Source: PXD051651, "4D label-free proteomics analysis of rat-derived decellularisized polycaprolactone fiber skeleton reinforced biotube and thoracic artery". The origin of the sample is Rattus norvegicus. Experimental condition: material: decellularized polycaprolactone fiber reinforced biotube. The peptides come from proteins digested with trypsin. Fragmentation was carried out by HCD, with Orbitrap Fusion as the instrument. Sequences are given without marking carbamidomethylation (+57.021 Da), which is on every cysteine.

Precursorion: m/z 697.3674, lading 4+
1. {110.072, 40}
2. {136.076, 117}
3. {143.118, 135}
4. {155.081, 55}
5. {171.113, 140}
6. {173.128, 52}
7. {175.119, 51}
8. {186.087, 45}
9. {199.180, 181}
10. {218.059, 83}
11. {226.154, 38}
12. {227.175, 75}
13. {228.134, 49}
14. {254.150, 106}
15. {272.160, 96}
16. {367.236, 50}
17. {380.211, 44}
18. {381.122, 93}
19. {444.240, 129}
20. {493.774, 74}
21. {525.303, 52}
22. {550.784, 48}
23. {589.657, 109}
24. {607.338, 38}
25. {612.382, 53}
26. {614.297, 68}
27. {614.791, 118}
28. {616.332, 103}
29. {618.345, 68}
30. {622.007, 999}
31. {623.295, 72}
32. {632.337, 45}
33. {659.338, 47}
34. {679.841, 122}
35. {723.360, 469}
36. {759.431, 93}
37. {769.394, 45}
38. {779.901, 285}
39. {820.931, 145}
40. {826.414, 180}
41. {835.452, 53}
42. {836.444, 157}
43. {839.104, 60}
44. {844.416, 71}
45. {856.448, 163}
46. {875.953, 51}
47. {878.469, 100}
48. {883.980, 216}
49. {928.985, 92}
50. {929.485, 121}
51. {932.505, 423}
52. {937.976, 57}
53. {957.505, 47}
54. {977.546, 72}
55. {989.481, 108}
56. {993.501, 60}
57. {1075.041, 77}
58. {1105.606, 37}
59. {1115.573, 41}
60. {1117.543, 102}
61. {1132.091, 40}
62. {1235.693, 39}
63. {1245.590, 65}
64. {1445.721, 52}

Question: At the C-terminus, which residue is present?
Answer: Arginine [R].

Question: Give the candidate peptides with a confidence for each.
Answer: GLTPGVIYEGQLISIQQYGHQEVTR
Posterior probability: 99%

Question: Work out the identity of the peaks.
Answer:
imm H: 110.072
imm Y: 136.076
a2: 143.118
int(PG): 155.081
b2: 171.113
y1: 175.119
int(GQ): 186.087
int(LI-CO): 199.180
int(LI): 227.175
b3-H2O: 254.150
b3: 272.160
int(PGVI): 367.236
b6: 525.303
y10-H2O(2+): 614.297
y10-NH3(2+): 614.791
y10(2+): 623.295
y5: 632.337
int(PGVIYE): 659.338
y11(2+): 679.841
y12(2+): 723.360
y6: 769.394
y13(2+): 779.901
y7: 826.414
y14(2+): 836.444
y22(3+): 839.104
y16(2+): 928.985
precursor(3+): 929.485
y8: 989.481
y17(2+): 993.501
y18(2+): 1075.041
b11: 1115.573
y9: 1117.543
y10: 1245.590
y12: 1445.721